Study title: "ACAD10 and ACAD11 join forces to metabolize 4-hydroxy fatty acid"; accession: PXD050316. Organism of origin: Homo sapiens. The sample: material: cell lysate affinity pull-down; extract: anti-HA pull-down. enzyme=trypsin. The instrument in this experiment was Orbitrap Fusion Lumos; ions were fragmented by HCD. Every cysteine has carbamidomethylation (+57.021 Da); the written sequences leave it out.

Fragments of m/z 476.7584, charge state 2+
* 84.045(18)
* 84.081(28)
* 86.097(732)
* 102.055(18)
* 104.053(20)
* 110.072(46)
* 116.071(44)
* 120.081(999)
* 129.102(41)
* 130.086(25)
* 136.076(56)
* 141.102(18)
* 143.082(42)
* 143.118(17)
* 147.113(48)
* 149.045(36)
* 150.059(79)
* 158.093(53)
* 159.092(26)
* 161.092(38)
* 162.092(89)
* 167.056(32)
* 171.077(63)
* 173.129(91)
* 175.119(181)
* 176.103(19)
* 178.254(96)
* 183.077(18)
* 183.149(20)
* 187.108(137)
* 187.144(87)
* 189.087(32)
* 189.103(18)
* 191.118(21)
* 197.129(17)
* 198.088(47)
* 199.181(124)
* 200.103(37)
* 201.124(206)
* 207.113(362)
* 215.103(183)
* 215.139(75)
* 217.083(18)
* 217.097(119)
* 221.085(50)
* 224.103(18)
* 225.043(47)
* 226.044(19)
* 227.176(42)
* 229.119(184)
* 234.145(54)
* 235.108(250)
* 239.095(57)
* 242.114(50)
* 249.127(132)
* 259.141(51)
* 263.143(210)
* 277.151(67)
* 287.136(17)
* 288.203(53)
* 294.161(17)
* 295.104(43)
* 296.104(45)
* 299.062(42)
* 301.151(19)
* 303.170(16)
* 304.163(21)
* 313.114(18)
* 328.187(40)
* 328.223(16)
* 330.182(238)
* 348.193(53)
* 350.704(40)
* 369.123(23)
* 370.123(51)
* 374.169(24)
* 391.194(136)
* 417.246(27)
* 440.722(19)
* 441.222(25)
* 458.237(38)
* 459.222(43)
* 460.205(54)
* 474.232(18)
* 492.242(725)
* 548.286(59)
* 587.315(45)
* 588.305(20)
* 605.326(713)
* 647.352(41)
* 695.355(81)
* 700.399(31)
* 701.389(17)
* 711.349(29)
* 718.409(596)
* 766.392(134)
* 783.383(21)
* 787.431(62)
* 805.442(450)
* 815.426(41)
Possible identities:
* FSLLTSER: high, 99%
Mods: none | Elemental formula: C42H69N11O14 | Monoisotopic mass: 951.5025 Da | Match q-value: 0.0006 | Peptide ends: one end was not made by the enzyme
Fragment ions: 120.081 [immonium F] | 86.097 [immonium L/I] | 492.242 [y4] | 605.326 [y5] | 718.409 [y6] | 805.442 [y7] | 207.113 [a2] | 235.108 [b2] | 330.182 [b3-H2O] | 201.124 [int SL] | 175.119 [y1] | 391.194 [y3] | 199.181 [int LL-CO] | 217.097 [b2-H2O] | 173.129 [int SL-CO] | 187.144 [int LT-CO] | 215.139 [int LT] | 171.077 [int TS-H2O] | 787.431 [y7-H2O] | 158.093 [y1-NH3] | 348.193 [b3] | 587.315 [y5-H2O] | 227.176 [int LL] | 350.704 [y6-H2O++] | 161.092 [int TS-CO] | 189.087 [int TS] | 700.399 [y6-H2O] | 374.169 [y3-NH3] | 304.163 [y2] | 588.305 [y5-NH3] | 84.045 [immonium E-H2O] | 217.083 [int SE] | 102.055 [immonium E] | 474.232 [y4-H2O] | 197.129 [int LT-H2O] | 294.161 [y5-H2O++] | 701.389 [y6-NH3] | 287.136 [y2-NH3] | 328.223 [int LLT] | 303.170 [y5++]